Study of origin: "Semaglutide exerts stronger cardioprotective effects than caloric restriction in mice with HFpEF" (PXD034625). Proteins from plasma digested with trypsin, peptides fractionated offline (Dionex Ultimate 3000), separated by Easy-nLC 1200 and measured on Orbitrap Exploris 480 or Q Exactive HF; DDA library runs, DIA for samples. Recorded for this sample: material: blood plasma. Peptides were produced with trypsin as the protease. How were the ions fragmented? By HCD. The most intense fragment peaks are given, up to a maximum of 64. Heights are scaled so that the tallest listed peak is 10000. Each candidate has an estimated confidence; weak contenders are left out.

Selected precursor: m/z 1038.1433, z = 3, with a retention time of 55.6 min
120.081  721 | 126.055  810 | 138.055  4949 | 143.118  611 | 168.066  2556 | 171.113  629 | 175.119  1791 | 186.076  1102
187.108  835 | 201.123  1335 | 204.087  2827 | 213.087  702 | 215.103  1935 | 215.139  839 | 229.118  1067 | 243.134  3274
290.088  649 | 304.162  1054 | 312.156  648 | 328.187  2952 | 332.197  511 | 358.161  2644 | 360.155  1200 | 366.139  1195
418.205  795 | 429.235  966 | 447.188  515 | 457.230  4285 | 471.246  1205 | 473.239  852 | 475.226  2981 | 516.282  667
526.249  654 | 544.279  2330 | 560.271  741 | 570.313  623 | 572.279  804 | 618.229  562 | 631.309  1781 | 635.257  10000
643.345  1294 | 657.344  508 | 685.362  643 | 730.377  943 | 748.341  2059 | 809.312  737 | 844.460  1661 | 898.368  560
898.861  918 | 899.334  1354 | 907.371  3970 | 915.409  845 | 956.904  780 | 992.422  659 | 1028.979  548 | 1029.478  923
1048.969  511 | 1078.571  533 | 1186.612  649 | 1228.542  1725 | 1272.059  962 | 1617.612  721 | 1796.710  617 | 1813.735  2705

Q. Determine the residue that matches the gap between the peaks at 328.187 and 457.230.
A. Delta = 129.043; match: glutamate (E) (residue mass 129.043).

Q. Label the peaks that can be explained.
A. 175.119 is y1; 304.162 is y2; 418.205 is y3; 475.226 is y4; 635.257 is y5; 748.341 is y6; 899.334 is y7; 1617.612 is y14; 809.312 is y14^2; 1813.735 is y16; 907.371 is y16^2; 956.904 is y17^2; 992.422 is y18^2; 1048.969 is y19^2; 1228.542 is y22^2; 1272.059 is y23^2; 215.103 is b2; 328.187 is b3; 457.230 is b4; 570.313 is b5; 657.344 is b6; 618.229 is y5-NH3; 1796.710 is y16-NH3; 898.368 is y16-H2O^2; 898.861 is y16-NH3^2; 187.108 is a2; 429.235 is a4; 143.118 is int. AV-CO; 171.113 is int. AV; 201.123 is int. IS; 213.087 is int. PD; 215.139 is int. LE-CO; 229.118 is int. DL; 243.134 is int. LE; 332.197 is int. FLA; 358.161 is int. DLE; 360.155 is int. PDF; 447.188 is int. SPDF; 471.246 is int. DLEI; 473.239 is int. PDFL; 544.279 is int. PDFLA; 643.345 is int. PDFLAV; 120.081 is imm(F)

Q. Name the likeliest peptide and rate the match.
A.
1. VDLEISPDFLAVPVGGHENSHC[+47.9847]IC[+57.0215]GNER 90%

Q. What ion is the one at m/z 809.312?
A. Peak at m/z 809.312, assigned y14^2: the last 14 residues (GGHENSHCICGNER), charge 2+.